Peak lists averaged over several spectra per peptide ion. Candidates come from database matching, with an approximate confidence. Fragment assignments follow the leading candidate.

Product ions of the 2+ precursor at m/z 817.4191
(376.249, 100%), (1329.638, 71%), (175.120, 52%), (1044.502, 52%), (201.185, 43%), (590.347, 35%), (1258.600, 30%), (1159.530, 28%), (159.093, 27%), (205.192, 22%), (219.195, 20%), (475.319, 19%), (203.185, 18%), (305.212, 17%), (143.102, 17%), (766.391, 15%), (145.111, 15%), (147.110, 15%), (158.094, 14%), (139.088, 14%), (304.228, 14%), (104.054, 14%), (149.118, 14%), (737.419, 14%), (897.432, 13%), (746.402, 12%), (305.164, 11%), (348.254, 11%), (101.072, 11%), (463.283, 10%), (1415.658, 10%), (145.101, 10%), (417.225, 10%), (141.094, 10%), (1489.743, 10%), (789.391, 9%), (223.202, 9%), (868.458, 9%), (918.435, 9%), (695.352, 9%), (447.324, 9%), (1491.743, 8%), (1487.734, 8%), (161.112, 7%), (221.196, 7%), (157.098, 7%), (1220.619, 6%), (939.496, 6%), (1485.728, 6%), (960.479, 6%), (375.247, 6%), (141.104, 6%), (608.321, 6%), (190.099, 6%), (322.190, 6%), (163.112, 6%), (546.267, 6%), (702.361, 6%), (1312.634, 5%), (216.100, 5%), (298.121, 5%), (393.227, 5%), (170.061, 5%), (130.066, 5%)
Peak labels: 175.12 = y1 +R; 322.19 = y2 +F; 393.23 = y3 +A; 608.32 = y5 +SQ; 695.35 = y6 +S; 766.39 = y7 +A; 897.43 = y8 +M; 1044.50 = y9 +F; 1159.53 = y10 +D; 1258.60 = y11 +V; 376.25 = b1 +[iTRAQ8plex]-A; 475.32 = b2 +V; 590.35 = b3 +D; 737.42 = b4 +F; 868.46 = b5 +M; 939.50 = b6 +A; 158.09 = y1-NH3; 305.16 = y2-NH3; 348.25 = a1; 447.32 = a2; 216.10 = int. SQ; 101.07 = imm Q; 104.05 = imm M; 305.21 = whole tag
Candidates, best first:
- [iTRAQ8plex]-AVDFMASSQAFR (prob. 99%)
Modifications: an iTRAQ 8-plex tag on the N-terminus; Formula: C65[13C]7H112N19[15N]O21S; Matched intensity: 49%; Bonds covered: 10 of 11; Source protein: Uncharacterized protein YibT (yibT, Q2M7R5); Position in protein: 15-26; Stretches of unproven order: S8-Q9

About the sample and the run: Species sampled: Escherichia coli. Fragmentation used: HCD.